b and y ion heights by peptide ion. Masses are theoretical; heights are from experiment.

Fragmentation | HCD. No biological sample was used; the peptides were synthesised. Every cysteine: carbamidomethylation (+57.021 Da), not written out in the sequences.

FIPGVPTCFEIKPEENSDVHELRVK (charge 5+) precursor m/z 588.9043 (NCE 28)
147.113; 5 <y1>
246.181; 2 <y2>
261.160; 42 <b2>
261.161; 42 <y6+++>
391.238; 23 <y6++>
402.282; 3 <y3>
415.234; 3 <b4>
440.772; 51 <y7++>
514.302; 14 <b5>
515.366; 9 <y4>
517.930; 12 <y13+++>
541.801; 4 <y9++>
560.629; 12 <y14+++>
598.323; 9 <y15+++>
598.823; 6 <y10++>
641.337; 19 <y16+++>
644.409; 15 <y5>
663.344; 6 <y11++>
690.360; 67 <y17+++>
727.865; 4 <y12++>
743.704; 31 <y18+++>
766.368; 2 <b20+++>
776.392; 96 <y13++>
777.386; 48 <y19+++>
809.737; 100 <y20+++>
840.439; 14 <y14++>
842.760; 5 <y21+++>
861.767; 4 <y22+++>
880.536; 4 <y7>
896.981; 7 <y15++>
961.503; 4 <y16++>
1035.037; 5 <y17++>
1115.052; 3 <y18++>
1165.576; 2 <y19++>
1196.638; 2 <y10>
1551.776; 2 <y13>

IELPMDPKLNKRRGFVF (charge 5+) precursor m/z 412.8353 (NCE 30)
166.086; 52 <y1>
243.134; 70 <b2>
356.218; 17 <b3>
453.271; 12 <b4>
454.610; 100 <y11+++>
455.275; 30 <y7++>
492.953; 3 <y12+++>
519.289; 1 <b9++>
568.838; 36 <y9++>
568.984; 10 <y14+++>
584.311; 2 <b5>
632.885; 43 <y10++>
681.412; 26 <y11++>
738.925; 6 <y12++>
804.446; 5 <y13++>

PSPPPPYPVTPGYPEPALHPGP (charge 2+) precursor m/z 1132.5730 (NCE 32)
116.071; 5 <y1>
173.092; 9 <y2>
185.092; 7 <b2>
270.145; 53 <y3>
282.145; 9 <b3>
379.198; 9 <b4>
407.204; 19 <y4>
476.250; 2 <b5>
520.288; 2 <y5>
573.303; 1 <b6>
591.325; 1 <y6>
616.309; 1 <y12++>
688.378; 18 <y7>
736.366; 6 <b7>
764.893; 3 <y15++>
817.420; 2 <y8>
846.425; 2 <y16++>
894.951; 3 <y17++>
914.473; 12 <y9>
943.478; 65 <y18++>
992.004; 43 <y19++>
1033.535; 1 <b10>
1040.531; 100 <y20++>
1077.536; 3 <y10>
1084.047; 1 <y21++>
1134.558; 2 <y11>
1231.611; 21 <y12>
1332.658; 7 <y13>
1528.779; 19 <y15>
1673.821; 17 <b16>
1691.843; 2 <y16>
1788.896; 6 <y17>
1885.948; 10 <y18>
1983.001; 3 <y19>

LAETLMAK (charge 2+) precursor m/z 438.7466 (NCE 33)
147.113; 58 <y1>
185.128; 68 <b2>
218.150; 25 <y2>
349.190; 39 <y3>
382.205; 5 <y7++>
415.219; 4 <b4>
462.274; 18 <y4>
563.322; 34 <y5>
692.365; 98 <y6>
763.402; 100 <y7>

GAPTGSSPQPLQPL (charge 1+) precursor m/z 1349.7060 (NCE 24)
226.119; 1 <b3>
357.213; 1 <y3>
471.220; 1 <b6>
558.252; 3 <b7>
567.350; 18 <y5>
655.305; 4 <b8>
695.409; 1 <y6>
783.363; 29 <b9>
792.461; 37 <y7>
879.493; 7 <y8>
880.416; 1 <b10>
966.525; 2 <y9>
993.500; 24 <b11>
1023.547; 4 <y10>
1121.559; 100 <b12>
1124.595; 1 <y11>
1218.611; 3 <b13>
1221.647; 34 <y12>
1292.684; 1 <y13>

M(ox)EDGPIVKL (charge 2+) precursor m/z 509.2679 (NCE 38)
132.102; 9 <y1>
260.197; 100 <y2>
277.085; 19 <b2>
285.205; 3 <y5++>
359.265; 25 <y3>
392.112; 13 <b3>
449.134; 17 <b4>
472.349; 4 <y4>
546.186; 5 <b5>
569.402; 7 <y5>
626.424; 15 <y6>
659.271; 8 <b6>
741.451; 11 <y7>
870.493; 4 <y8>

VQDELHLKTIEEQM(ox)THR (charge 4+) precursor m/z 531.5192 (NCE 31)
175.119; 17 <y1>
207.116; 3 <y3++>
228.134; 31 <b2>
312.178; 5 <y2>
344.663; 4 <y5++>
409.185; 4 <y6++>
413.226; 15 <y3>
513.596; 6 <y12+++>
551.291; 16 <y13+++>
560.261; 20 <y4>
580.772; 5 <y9++>
594.305; 14 <y14+++>
632.648; 100 <y15+++>
644.819; 15 <y10++>
675.334; 21 <y16+++>
688.320; 19 <y5>
701.361; 20 <y11++>
718.375; 4 <b12++>
769.891; 16 <y12++>
817.362; 12 <y6>
826.433; 5 <y13++>
946.405; 17 <y7>
1059.489; 4 <y8>

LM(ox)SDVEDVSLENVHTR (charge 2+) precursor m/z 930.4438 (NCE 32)
175.119; 11 <y1>
261.127; 31 <b2>
276.167; 18 <y2>
348.159; 13 <b3>
413.226; 26 <y3>
463.186; 20 <b4>
512.294; 8 <y4>
562.254; 9 <b5>
626.337; 24 <y5>
755.379; 24 <y6>
868.464; 27 <y7>
955.496; 100 <y8>
1054.564; 38 <y9>
1169.591; 45 <y10>
1298.634; 54 <y11>
1397.702; 18 <y12>
1512.729; 10 <y13>
1599.761; 34 <y14>

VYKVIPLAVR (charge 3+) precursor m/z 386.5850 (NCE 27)
173.116; 1 <y3++>
175.119; 19 <y1>
245.655; 1 <b4++>
263.139; 6 <b2>
274.187; 14 <y2>
278.184; 47 <y5++>
302.197; 1 <b5++>
334.726; 1 <y6++>
345.224; 100 <y3>
350.723; 5 <b6++>
391.234; 17 <b3>
407.265; 1 <b7++>
448.308; 5 <y8++>
458.309; 56 <y4>
490.302; 25 <b4>
529.840; 3 <y9++>
555.361; 84 <y5>
603.386; 16 <b5>
668.445; 9 <y6>
700.439; 3 <b6>
767.514; 14 <y7>
813.523; 1 <b7>
884.560; 1 <b8>

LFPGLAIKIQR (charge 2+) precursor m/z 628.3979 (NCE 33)
175.119; 3 <y1>
261.160; 5 <b2>
303.178; 2 <y2>
329.224; 1 <y5++>
358.213; 2 <b3>
364.742; 1 <y6++>
415.234; 1 <b4>
416.262; 4 <y3>
421.285; 4 <y7++>
449.795; 7 <y8++>
498.322; 100 <y9++>
528.318; 1 <b5>
544.357; 9 <y4>
571.856; 7 <y10++>
599.355; 1 <b6>
657.441; 9 <y5>
728.478; 13 <y6>
841.562; 3 <y7>
898.583; 8 <y8>
995.636; 29 <y9>
1142.704; 1 <y10>

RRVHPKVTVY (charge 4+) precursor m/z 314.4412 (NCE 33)
157.108; 9 <b2++>
182.081; 83 <y1>
183.784; 5 <b4+++>
206.643; 1 <b3++>
258.833; 2 <b6+++>
275.172; 47 <b4++>
291.856; 5 <b7+++>
313.210; 5 <b2>
323.698; 22 <b5++>
325.538; 2 <b8+++>
387.746; 100 <b6++>
412.278; 10 <b3>
437.280; 14 <b7++>
487.804; 4 <b8++>
549.337; 18 <b4>
646.390; 13 <b5>
774.485; 2 <b6>

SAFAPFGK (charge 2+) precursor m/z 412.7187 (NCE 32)
147.113; 6 <y1>
159.076; 25 <b2>
204.134; 28 <y2>
224.631; 7 <y4++>
306.145; 9 <b3>
351.203; 17 <y3>
448.255; 100 <y4>
519.293; 32 <y5>
666.361; 28 <y6>
737.398; 3 <y7>